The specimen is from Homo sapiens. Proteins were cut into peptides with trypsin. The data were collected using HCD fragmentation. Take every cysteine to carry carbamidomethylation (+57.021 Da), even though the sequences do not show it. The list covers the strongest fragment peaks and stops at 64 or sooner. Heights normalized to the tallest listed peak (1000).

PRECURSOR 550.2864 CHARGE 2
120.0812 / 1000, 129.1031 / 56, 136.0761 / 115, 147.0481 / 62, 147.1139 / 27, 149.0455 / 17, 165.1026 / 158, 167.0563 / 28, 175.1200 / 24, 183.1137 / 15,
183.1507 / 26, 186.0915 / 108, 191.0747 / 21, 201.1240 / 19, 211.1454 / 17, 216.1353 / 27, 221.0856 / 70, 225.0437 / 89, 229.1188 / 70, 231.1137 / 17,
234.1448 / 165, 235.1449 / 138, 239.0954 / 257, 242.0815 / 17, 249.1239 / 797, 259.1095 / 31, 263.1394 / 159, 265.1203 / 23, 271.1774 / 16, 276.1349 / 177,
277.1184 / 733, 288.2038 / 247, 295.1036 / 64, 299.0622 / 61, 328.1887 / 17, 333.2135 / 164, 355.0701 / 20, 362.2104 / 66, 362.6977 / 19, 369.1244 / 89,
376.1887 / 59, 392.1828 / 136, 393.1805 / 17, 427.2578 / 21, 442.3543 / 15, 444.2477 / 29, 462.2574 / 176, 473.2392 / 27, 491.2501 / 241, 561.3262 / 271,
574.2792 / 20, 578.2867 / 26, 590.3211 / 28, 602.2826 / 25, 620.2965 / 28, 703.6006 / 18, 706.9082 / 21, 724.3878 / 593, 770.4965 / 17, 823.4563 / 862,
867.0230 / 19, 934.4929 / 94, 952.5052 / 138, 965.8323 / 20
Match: FQ[+0.9840]VYVEVSK (99%)
Calculated monoisotopic mass: 1098.5597 Da; Error: -1.3 ppm; Explained intensity: 76%; Backbone bonds with an ion: 8 of 8; Organism: Homo sapiens; Measured neutral mass: 1098.558 Da
Identified fragments: 120.0812 immonium F | 129.1031 y1-H2O | 136.0761 immonium Y | 147.1139 y1 | 201.1240 Q[+0.9840]V-CO internal | 216.1353 y2-H2O | 229.1188 Q[+0.9840]V internal | 234.1448 y2 | 235.1449 VY-CO internal | 249.1239 a2 | 259.1095 b2-H2O | 263.1394 VY internal | 277.1184 b2 | 328.1887 VEV internal | 333.2135 y3 | 362.2104 VYV internal | 362.6977 y6++ | 376.1887 b3 | 392.1828 Q[+0.9840]VY internal | 444.2477 y4-H2O | 462.2574 y4 | 491.2501 Q[+0.9840]VYV internal | 561.3262 y5 | 724.3878 y6 | 823.4563 y7 | 934.4929 y8-H2O | 952.5052 y8